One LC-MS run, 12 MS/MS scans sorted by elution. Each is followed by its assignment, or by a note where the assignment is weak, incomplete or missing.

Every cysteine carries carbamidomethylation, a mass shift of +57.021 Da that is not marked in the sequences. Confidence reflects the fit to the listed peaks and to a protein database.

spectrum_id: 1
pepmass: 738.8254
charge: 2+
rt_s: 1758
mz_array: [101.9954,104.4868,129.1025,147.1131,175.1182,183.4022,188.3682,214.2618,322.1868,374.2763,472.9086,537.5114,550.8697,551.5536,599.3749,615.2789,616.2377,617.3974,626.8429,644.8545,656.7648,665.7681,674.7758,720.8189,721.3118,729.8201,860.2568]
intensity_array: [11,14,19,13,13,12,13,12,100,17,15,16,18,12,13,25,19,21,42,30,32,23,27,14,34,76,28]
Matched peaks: y1 +K 147.1131 | y3 +KV 374.2763 | y5 +KD 617.3974 | b6 860.2568 | b9(2+) +KDK 616.2377 | b10(2+) +V 665.7681 | y1-18 129.1025 | b10-18(2+) 656.7648 | parent-18(2+) 729.8201
Proposed sequence: NDQYWDKDKVK plus a calcium ion in place of two protons (+37.947 Da), site not determined (40%)

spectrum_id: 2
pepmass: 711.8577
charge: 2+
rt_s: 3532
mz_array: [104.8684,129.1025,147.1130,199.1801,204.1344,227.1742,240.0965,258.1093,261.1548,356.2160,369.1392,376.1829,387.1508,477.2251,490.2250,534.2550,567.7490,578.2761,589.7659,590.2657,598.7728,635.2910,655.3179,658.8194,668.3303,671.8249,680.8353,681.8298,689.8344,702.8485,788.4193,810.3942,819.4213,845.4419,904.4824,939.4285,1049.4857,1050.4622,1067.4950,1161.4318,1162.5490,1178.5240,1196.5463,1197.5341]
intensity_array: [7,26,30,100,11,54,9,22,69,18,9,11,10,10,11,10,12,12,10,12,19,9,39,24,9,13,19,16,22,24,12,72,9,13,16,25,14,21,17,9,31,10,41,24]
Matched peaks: y1 +K 147.1130 | y2 +G 204.1344 | y3 +G 261.1548 | y4 +D 376.1829 | y5 +T 477.2251 | y6 +T 578.2761 | y8 +PI 788.4193 | y9 +E(+21.98) 939.4285 | y10 +Q 1067.4950 | y10(2+) 534.2550 | y11 +E 1196.5463 | y11(2+) 598.7728 | y12(2+) +L 655.3179 | b2 +LL 227.1742 | b3 +E 356.2160 | b5 +QE(+21.98) 635.2910 | b7 +PI 845.4419 | b10 +TTD 1162.5490 | y1-18 129.1025 | y10-18 1049.4857 | y10-17 1050.4622 | y11-18 1178.5240 | y11-18(2+) 589.7659 | y11-17(2+) 590.2657 | a2 199.1801 | parent-18(2+) 702.8485 | int(EQ-18) 240.0965 | int(EQ) 258.1093 | int(QE(+21.98)PI) 490.2250
Proposed sequence: LLEQEPITTDGGK plus a sodium ion in place of a proton (+21.982 Da), site not determined (90%)
Source protein: Oxalate decarboxylase (BATR1942_14555, A0ABN3ZFJ5) | Position in protein: 230-242

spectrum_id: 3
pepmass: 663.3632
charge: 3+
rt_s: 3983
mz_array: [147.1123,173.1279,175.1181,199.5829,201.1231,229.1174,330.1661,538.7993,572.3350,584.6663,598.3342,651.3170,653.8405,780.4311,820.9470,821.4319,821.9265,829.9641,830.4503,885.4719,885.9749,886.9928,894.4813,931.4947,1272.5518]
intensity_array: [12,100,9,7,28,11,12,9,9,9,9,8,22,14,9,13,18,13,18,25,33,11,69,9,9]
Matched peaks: y1 +K 147.1123 | y13(2+) 780.4311 | y14(2+) +V 829.9641 | y15(2+) +E 894.4813 | b2 +TV 201.1231 | b3 +E 330.1661 | b11(2+) 653.8405 | y11-17(2+) 651.3170 | y14-18(2+) 820.9470 | y15-18(2+) 885.4719 | y15-17(2+) 885.9749 | a2 173.1279 | int(VE) 229.1174
Proposed sequence: TVEVLKQDLNKPLPVEK + a calcium ion in place of two protons (+37.947 Da) (site open) (40%)

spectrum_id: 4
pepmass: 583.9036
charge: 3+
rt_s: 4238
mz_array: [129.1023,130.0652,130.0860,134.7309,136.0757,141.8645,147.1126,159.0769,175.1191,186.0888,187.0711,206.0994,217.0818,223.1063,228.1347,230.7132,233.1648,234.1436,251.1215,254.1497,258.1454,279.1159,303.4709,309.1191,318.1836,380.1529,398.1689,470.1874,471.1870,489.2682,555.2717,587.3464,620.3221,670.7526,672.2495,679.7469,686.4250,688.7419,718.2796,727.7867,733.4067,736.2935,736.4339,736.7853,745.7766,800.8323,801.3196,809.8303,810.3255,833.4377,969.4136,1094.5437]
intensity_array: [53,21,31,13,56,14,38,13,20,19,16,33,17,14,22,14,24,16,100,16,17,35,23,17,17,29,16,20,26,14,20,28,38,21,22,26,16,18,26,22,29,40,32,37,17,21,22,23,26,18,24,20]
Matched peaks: y1 +K 147.1126 | y4 +NVE 489.2682 | y12(2+) 679.7469 | y13(2+) +I 736.2935 | y14(2+) +F 809.8303 | b2 +MF 279.1159 | y1-18 129.1023 | y1-17 130.0860 | y2-18 258.1454 | y12-18(2+) 670.7526 | y13-17(2+) 727.7867 | y14-18(2+) 800.8323 | y14-17(2+) 801.3196 | a2 251.1215 | y14(2+) M+1 810.3255
Proposed sequence: MFINADDGTEENVEK, carrying a calcium ion in place of two protons (+37.947 Da) at an undetermined site (40%)

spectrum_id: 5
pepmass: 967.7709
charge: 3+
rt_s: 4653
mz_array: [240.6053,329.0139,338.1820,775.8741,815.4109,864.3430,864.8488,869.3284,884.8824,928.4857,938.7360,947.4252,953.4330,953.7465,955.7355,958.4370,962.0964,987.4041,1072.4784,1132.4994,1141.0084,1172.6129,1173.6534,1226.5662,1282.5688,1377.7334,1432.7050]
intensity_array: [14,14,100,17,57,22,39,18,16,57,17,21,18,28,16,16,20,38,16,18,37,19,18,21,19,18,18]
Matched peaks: y2 +YR 338.1820 | y6 815.4109 | y7 +L 928.4857 | y15(2+) 947.4252 | y17(2+) +SY 1072.4784 | y18(2+) +H 1141.0084 | b17(2+) 987.4041 | b22(2+) 1282.5688 | y18-17(2+) 1132.4994 | b15-18(2+) 864.3430 | b15-17(2+) 864.8488 | parent-17(3+) 962.0964
Proposed sequence: GMMTTVHSYTNDQQILDLPHKDYR plus a calcium ion in place of two protons (+37.947 Da), site not determined (40%)

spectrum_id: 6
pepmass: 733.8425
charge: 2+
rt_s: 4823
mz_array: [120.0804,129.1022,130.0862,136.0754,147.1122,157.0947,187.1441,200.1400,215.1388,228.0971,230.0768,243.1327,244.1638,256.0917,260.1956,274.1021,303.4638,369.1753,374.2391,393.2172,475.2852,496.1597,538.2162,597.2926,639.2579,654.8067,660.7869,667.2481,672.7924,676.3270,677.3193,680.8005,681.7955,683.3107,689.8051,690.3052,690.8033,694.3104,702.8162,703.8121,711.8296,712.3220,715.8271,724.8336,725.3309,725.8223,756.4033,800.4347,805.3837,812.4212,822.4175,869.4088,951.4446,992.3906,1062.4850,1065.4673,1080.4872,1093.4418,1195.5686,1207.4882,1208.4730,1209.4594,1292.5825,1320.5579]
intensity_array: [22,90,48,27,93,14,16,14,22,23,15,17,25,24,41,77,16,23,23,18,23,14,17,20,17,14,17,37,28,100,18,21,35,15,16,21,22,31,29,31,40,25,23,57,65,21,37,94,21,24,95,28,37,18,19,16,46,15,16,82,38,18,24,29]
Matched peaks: y1 +K 147.1122 | y2 +L 260.1956 | y3 +N 374.2391 | y4 +T 475.2852 | y7 +PPM 800.4347 | y8 +E(+21.98) 951.4446 | y9 +E 1080.4872 | y10(2+) +L 597.2926 | y12(2+) +GT 676.3270 | b3 +DGT 274.1021 | b6 +LEE(+21.98) 667.2481 | b9 +PPM 992.3906 | b10 +T 1093.4418 | b11 +N 1207.4882 | b12 +L 1320.5579 | y1-18 129.1022 | y1-17 130.0862 | y9-18 1062.4850 | b3-18 256.0917 | b4-18 369.1753 | a6 639.2579 | parent-18(2+) 724.8336 | parent-17(2+) 725.3309 | int(TL-28) 187.1441 | int(TL) 215.1388 | int(LE) 243.1327
Proposed sequence: DGTLEEPPMTNLK and a sodium ion in place of a proton (+21.982 Da), position not fixed by the fragments (90%)
Source protein: Spore peptidoglycan hydrolase (BATR1942_18690, A0ABN3ZFU9) | Position in protein: 139-151

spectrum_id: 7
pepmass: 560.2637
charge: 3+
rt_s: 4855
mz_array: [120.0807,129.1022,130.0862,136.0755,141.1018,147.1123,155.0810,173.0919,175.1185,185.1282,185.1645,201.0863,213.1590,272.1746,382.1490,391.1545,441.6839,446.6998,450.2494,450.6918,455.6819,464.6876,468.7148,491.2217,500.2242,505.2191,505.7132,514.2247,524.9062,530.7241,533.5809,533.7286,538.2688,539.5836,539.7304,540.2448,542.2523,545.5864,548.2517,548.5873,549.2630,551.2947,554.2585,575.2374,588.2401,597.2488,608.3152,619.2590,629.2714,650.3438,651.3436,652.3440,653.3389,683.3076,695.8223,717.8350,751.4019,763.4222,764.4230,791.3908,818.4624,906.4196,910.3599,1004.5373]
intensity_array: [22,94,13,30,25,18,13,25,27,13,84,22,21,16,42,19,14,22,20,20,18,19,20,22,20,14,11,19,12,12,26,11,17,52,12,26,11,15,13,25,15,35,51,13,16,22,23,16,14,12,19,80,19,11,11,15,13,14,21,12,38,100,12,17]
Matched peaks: y1 +R 175.1185 | y3 +QF 450.2494 | y4 +T 551.2947 | y5 +T 652.3440 | y6 +V 751.4019 | y10(2+) 619.2590 | y11(2+) +K 683.3076 | b2 +EA 201.0863 | b7(2+) 391.1545 | b8(2+) +F 464.6876 | b9(2+) +V 514.2247 | b7-18(2+) 382.1490 | b8-18 910.3599 | b8-18(2+) 455.6819 | b9-18(2+) 505.2191 | b9-17(2+) 505.7132 | a2 173.0919 | parent-18(3+) 554.2585 | F immonium 120.0807
Proposed sequence: EALKDADFVTTQFR plus a calcium ion in place of two protons (+37.947 Da), site not determined (90%)
Source protein: 6-phospho-beta-glucosidase (BATR1942_17235, A0ABM5M2X5) | Position in protein: 76-89

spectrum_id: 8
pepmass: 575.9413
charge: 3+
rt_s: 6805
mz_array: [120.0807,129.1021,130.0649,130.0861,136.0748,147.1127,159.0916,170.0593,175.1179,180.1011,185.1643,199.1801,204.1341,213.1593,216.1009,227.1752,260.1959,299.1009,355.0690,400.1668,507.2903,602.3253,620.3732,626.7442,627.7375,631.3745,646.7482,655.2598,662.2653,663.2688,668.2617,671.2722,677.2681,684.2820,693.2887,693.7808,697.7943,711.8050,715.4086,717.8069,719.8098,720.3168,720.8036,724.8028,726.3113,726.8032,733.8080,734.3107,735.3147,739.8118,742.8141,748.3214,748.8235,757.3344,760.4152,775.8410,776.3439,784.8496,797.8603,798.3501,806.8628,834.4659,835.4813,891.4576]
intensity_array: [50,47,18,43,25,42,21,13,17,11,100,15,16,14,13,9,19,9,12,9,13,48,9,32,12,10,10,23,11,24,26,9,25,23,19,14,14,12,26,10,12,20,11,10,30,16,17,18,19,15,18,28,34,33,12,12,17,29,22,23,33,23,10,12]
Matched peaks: y1 +K 147.1127 | y2 +L 260.1959 | y12(2+) 757.3344 | y13(2+) +V 806.8628 | b2 +LV 213.1593 | y1-18 129.1021 | y1-17 130.0861 | y12-18(2+) 748.3214 | y12-17(2+) 748.8235 | y13-18(2+) 797.8603 | y13-17(2+) 798.3501 | a2 185.1643 | F immonium 120.0807 | Y immonium 136.0748
Proposed sequence: LVENFTTMYDTILK, carrying a calcium ion in place of two protons (+37.947 Da) at an undetermined site (30%)

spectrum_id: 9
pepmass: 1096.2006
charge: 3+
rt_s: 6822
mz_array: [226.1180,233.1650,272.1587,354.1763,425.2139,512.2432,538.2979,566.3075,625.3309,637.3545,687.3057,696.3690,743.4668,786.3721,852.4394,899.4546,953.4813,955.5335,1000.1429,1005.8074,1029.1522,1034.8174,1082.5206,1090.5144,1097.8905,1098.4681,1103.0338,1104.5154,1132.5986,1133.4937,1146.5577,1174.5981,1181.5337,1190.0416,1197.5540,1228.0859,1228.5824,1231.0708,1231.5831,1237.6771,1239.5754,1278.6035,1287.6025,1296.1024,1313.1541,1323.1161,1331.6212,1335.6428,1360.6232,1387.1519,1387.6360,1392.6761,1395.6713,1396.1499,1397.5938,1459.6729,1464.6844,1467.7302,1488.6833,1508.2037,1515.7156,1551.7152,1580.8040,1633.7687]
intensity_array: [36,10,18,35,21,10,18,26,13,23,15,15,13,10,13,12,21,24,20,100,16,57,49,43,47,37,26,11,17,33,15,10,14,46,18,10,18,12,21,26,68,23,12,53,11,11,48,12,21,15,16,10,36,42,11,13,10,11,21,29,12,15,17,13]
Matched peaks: no assignments
Proposed sequence: unidentified

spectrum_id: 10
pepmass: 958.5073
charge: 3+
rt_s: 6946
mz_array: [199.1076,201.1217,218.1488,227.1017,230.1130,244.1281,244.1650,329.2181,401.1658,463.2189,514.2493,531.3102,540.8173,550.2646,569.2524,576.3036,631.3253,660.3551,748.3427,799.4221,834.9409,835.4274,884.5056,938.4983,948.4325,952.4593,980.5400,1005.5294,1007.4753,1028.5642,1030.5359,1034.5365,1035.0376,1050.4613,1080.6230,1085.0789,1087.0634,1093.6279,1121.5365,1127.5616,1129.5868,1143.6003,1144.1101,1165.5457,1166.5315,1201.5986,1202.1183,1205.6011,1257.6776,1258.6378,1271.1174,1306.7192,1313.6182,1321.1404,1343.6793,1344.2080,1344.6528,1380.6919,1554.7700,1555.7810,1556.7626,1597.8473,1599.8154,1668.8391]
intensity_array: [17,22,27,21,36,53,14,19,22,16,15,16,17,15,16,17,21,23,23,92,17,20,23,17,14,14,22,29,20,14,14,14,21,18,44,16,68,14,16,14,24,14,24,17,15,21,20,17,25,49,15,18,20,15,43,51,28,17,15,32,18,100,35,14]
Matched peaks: y2 +AK 218.1488 | y5 +ALE 531.3102 | y6 +E 660.3551 | y9 +EQI 1030.5359 | y10 +V 1129.5868 | y11 +K 1257.6776 | y14 +PQD 1597.8473 | y14(2+) 799.4221 | y18(2+) 1005.5294 | y19(2+) +Y 1087.0634 | y20(2+) +I 1143.6003 | y22(2+) +DD 1258.6378 | y24(2+) +GI 1343.6793 | b3 +SVG 244.1281 | y2-17 201.1217 | b6-18 569.2524 | int(GIDD) 401.1658 | int(DIYA) 463.2189 | y20(2+) M+1 1144.1101
Proposed sequence: SVGIDDIYADLLPQDKVEQIEALEAK isolated at M+1 (90%)
Theoretical neutral mass: 2871.4753 Da | Bond coverage: 13 of 25 | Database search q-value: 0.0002 | Source protein: Cd(2+)-exporting ATPase (BATR1942_14705, A0ABM5M105) | Position in protein: 559-584 | Residues whose order the peaks leave open: S1-V2, A9-L12, P13-D15, E18-I20, A22-E24, A25-K26

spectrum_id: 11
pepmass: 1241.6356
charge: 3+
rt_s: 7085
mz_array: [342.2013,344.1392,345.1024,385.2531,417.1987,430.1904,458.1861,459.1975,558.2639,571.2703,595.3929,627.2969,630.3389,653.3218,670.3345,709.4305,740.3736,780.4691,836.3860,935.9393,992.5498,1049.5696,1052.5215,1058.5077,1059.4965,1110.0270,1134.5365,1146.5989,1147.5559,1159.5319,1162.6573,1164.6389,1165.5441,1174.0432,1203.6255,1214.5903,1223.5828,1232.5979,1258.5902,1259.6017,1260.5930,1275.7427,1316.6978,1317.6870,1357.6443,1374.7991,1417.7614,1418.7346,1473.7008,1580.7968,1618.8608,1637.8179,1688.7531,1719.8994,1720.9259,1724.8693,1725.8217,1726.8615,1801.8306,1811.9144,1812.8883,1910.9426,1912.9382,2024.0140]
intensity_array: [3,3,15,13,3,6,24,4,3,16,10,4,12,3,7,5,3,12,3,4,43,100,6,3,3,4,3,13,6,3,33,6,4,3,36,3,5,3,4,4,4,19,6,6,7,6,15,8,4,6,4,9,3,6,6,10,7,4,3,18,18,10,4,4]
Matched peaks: y3 +PLR 385.2531 | y5 +PL 595.3929 | y6 +N 709.4305 | y7 +A 780.4691 | y9 +PD 992.5498 | y10 +G 1049.5696 | y11 +L 1162.6573 | y12 +I 1275.7427 | y13 +V 1374.7991 | y15 +DE 1618.8608 | y16 +T 1719.8994 | b4 459.1975 | b9 1058.5077 | b10 +T 1159.5319 | b11 +V 1258.5902 | b12 +V 1357.6443 | b15 +DES 1688.7531 | b16 +L 1801.8306 | b21(2+) 1174.0432 | b22(2+) +V 1223.5828 | b10-18(2+) 571.2703 | b12-18(2+) 670.3345 | b15-17(2+) 836.3860 | b17-18(2+) 935.9393 | b21-17(2+) 1165.5441 | b22-18(2+) 1214.5903 | int(EVI) 342.2013 | b11 M+1 1259.6017
Proposed sequence: EEISQM(+15.99)RPATVVDESLSLTDEVILGPDANPLPLR isolated at M+2 (90%)
Theoretical neutral mass: 3719.8928 Da | Bond coverage: 18 of 33 | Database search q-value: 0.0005 | Source protein: Carboxylesterase (BATR1942_06670, A0ABN3ZDQ0) | Position in protein: 31-64 | Residues whose order the peaks leave open: E1-S4, Q5-A9, D13-S15, S17-L18, D20-E21, P26-D27, P30-L31, P32-R34

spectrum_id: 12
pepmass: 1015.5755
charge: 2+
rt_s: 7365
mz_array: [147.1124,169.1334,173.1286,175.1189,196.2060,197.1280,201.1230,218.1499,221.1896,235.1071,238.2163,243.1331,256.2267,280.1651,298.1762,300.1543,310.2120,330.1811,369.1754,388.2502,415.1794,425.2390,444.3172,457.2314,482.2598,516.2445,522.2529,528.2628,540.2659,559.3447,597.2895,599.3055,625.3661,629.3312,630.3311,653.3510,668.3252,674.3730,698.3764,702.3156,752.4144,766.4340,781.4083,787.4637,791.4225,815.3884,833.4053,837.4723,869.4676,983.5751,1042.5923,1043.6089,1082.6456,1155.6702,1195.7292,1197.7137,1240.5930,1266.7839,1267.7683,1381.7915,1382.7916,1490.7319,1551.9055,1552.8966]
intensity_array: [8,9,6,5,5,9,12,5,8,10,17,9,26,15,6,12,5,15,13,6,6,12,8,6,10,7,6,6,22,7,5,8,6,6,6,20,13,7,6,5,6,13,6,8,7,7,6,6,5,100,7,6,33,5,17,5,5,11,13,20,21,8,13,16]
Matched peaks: y1 +K 147.1124 | y2 +A 218.1499 | y4 +II 444.3172 | y5 +D 559.3447 | y6 +D 674.3730 | y7 +L 787.4637 | y9 +PV 983.5751 | y10 +V 1082.6456 | y11 +L 1195.7292 | y13 +DA 1381.7915 | y15 +GL 1551.9055 | b2 +FS 235.1071 | b8 833.4053 | y2-17 201.1230 | y12-17(2+) 625.3661 | b3-18 330.1811 | b5-18 516.2445 | b6-18 629.3312 | b8-18 815.3884 | int(VP-28) 169.1334 | int(VP) 197.1280 | int(IE) 243.1331 | int(IEG) 300.1543 | int(LVP) 310.2120 | int(EGLD) 415.1794 | int(PVLD) 425.2390 | int(LDDI) 457.2314 | int(PVLDD) 540.2659 | int(PVLDDI) 653.3510 | b6-18 M+1 630.3311 | y13 M+1 1382.7916 | y15 M+1 1552.8966
Proposed sequence: FSIEGLDALVPVLDDIIAK isolated at M+2 (99%)
Theoretical neutral mass: 2027.1191 Da | Bond coverage: 12 of 18 | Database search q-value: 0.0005 | Source protein: 2-oxoglutarate dehydrogenase E1 component (sucA, A0ABM5LXN8) | Position in protein: 215-233 | Residues whose order the peaks leave open: F1-S2, I3-E4, G5-L6, D7-A8, P11-V12

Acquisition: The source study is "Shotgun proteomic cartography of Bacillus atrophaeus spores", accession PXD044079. Organism(s): Bacillus atrophaeus ATCC 9372. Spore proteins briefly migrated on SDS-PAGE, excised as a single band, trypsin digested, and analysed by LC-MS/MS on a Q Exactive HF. Sample details: strain: ATCC 9372; material: spores; extract: SDS-PAGE single band, trypsin digest. The digestion used trypsin. Run on Q Exactive HF.